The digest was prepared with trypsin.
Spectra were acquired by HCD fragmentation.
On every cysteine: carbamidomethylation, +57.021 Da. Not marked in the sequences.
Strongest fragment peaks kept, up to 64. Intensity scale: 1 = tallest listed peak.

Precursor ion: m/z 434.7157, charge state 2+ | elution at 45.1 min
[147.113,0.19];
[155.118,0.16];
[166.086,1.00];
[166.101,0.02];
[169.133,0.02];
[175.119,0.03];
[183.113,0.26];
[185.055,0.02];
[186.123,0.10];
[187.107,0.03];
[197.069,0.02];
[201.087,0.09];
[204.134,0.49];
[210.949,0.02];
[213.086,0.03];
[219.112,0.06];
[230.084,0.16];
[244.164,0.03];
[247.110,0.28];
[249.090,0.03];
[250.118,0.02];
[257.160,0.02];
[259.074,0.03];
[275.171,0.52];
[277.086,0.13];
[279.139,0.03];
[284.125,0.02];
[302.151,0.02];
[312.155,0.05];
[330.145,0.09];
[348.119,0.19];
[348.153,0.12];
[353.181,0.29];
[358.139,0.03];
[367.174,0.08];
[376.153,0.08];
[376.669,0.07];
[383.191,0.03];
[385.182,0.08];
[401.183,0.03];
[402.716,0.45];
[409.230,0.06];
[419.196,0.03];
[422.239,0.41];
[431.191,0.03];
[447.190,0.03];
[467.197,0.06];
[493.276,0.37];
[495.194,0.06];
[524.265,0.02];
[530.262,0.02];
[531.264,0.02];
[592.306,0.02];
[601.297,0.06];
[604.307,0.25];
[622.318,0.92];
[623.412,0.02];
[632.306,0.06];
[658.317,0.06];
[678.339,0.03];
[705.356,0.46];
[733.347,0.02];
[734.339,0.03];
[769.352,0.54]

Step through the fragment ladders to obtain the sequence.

With m/z 434.7157 and charge 2+, the precursor has a neutral mass of 867.417 Da.

y ladder from the C-terminus, baseline water + proton = 19.018:
y1 147.113: +128.095 = K
y2 204.134: +57.021 = G
y3 275.171: +71.037 = A
y4 422.239: +147.068 = F
y5 493.276: +71.037 = A
y6 622.318: +129.042 = E
y7 769.352: +147.034 = M(+15.99)
What is left from the last y ion to MH+: 99.07 = V

For the b series, read from the N-terminus and start from a proton (1.007):
b2 247.110: +246.103 = tentatively M(+15.99) + V, order unknown
b3 376.153: +129.043 = E
b4 447.190: +71.037 = A

This spectrum was matched to VM(+15.99)EAFAGK, which has a computed mass of 867.416 Da.

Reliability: 99%
Ion assignments: 147.113 -> y1; 183.113 -> b2-CH4SO; 186.123 -> y2-H2O; 187.107 -> y2-NH3; 201.087 -> int EA; 204.134 -> y2; 219.112 -> int AF; 247.110 -> b2; 249.090 -> int M(+15.99)E-CO; 257.160 -> y3-H2O; 259.074 -> int M(+15.99)E-H2O; 275.171 -> y3; 277.086 -> int M(+15.99)E; 312.155 -> b3-CH4SO; 330.145 -> int EAF-H2O; 348.119 -> int M(+15.99)EA; 348.153 -> int EAF; 353.181 -> y7-CH4SO++; 358.139 -> b3-H2O; 376.153 -> b3; 376.669 -> y7-NH3++; 383.191 -> b4-CH4SO; 385.182 -> y7++; 402.716 -> precursor-CH4SO++; 419.196 -> a4; 422.239 -> y4; 447.190 -> b4; 493.276 -> y5; 530.262 -> b5-CH4SO; 601.297 -> b6-CH4SO; 604.307 -> y6-H2O; 622.318 -> y6; 658.317 -> b7-CH4SO; 705.356 -> y7-CH4SO; 769.352 -> y7